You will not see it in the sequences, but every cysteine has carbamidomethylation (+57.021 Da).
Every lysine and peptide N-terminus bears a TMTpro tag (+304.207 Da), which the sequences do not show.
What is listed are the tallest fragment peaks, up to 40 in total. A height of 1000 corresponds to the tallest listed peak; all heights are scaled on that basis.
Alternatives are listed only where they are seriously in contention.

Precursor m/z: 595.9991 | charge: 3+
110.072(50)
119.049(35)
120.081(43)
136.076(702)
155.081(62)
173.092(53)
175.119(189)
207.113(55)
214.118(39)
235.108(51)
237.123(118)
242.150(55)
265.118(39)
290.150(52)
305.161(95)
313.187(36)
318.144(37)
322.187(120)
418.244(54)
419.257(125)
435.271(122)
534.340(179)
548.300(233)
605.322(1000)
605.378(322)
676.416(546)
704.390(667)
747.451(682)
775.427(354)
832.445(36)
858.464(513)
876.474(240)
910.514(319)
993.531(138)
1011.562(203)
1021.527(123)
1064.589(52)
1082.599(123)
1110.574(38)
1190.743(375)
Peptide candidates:
- NEGVATYAAAVLFR, probability 0.99
Modifications: only the fixed ones | Precursor error: +0.5 ppm | Bonds covered: 13 of 13 | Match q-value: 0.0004 | From protein: Catenin beta-1 (CTNNB1, A0A9F2Q4H9) | Location: 648-661 | Organism: Python bivittatus | Residues whose order the peaks leave open: none
Ion assignments: 120.081 [Imm-F], 136.076 [Imm-Y], 155.081 [int. AT-H2O], 173.092 [int. AT], 175.119 [y1], 207.113 [int. YA-CO], 214.118 [int. AAA], 235.108 [int. YA], 237.123 [int. TY-CO], 242.150 [int. AAV], 265.118 [int. TY], 305.161 [y2-NH3], 313.187 [int. AAAV], 322.187 [y2], 418.244 [y3-NH3], 419.257 [b1], 435.271 [y3], 534.340 [y4], 548.300 [b2], 605.322 [b3], 605.378 [y5], 676.416 [y6], 704.390 [b4], 747.451 [y7], 775.427 [b5], 858.464 [b6-H2O], 876.474 [b6], 910.514 [y8], 1011.562 [y9], 1021.527 [b7-H2O], 1064.589 [y10-H2O], 1082.599 [y10], 1110.574 [b8]

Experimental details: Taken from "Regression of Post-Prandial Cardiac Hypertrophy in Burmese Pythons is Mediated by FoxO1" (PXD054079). Sample source (organism): Python bivittatus. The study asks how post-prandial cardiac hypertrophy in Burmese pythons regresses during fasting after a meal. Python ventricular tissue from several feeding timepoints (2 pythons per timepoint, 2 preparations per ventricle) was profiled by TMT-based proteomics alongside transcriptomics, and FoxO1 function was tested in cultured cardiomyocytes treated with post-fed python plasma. Cleaved with trypsin. Instrument for these spectra: Q Exactive HF-X. Fragment m/z values are singly charged equivalents where a charge could be assigned, and as recorded otherwise.